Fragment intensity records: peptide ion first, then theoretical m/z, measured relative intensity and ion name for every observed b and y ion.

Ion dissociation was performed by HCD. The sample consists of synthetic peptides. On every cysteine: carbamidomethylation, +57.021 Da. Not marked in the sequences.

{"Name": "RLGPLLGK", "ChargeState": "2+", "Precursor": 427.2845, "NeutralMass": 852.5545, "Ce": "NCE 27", "mz": [147.113, 204.134, 212.637, 269.179, 270.192, 317.218, 325.721, 327.214, 354.232, 424.267, 430.302, 527.355, 537.351, 584.377, 650.435, 697.461, 707.456], "intensity": [320, 819, 20, 20, 20, 240, 20, 90, 20, 30, 20, 10, 769, 40, 999, 40, 579], "label": ["y1", "y2", "b4^2", "b5^2", "b2", "y3", "b6^2", "b3", "b7^2", "b4", "y4", "y5", "b5", "y6", "b6", "y7", "b7"]}

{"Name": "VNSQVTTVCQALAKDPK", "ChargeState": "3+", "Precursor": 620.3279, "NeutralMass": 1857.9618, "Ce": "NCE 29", "mz": [147.113, 214.119, 244.166, 301.151, 359.193, 429.209, 487.287, 515.771, 528.278, 558.325, 565.305, 615.829, 666.353, 671.409, 715.887, 742.446, 779.917, 823.433, 829.441, 880.454, 1030.535, 1129.603, 1331.699], "intensity": [170, 210, 999, 110, 30, 50, 30, 30, 40, 50, 30, 30, 200, 40, 150, 40, 70, 270, 20, 90, 70, 20, 20], "label": ["y1", "b2", "y2", "b3", "y3", "b4", "y4", "y9^2", "b5", "y5", "y10^2", "y11^2", "y12^2", "y6", "y13^2", "y7", "y14^2", "y15^2", "b8", "y16^2", "y9", "y10", "y12"]}

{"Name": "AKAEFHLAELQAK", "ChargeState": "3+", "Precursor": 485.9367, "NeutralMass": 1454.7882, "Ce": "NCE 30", "mz": [147.113, 200.139, 218.150, 342.677, 346.208, 386.732, 399.219, 400.219, 434.737, 455.261, 459.293, 499.259, 528.795, 547.287, 555.801, 588.335, 593.317, 619.830, 628.835, 659.372, 684.346, 692.883, 772.456, 909.515, 997.510, 1056.584], "intensity": [130, 170, 190, 190, 80, 10, 60, 10, 10, 300, 140, 70, 250, 50, 40, 180, 90, 60, 999, 639, 200, 100, 400, 90, 30, 40], "label": ["y1", "b2", "y2", "b6^2", "y3", "y7^2", "b7^2", "b4", "b8^2", "y8^2", "y4", "b9^2", "y9^2", "b5", "b10^2", "y5", "y10^2", "b11^2", "y11^2", "y6", "b6", "y12^2", "y7", "y8", "b9", "y9"]}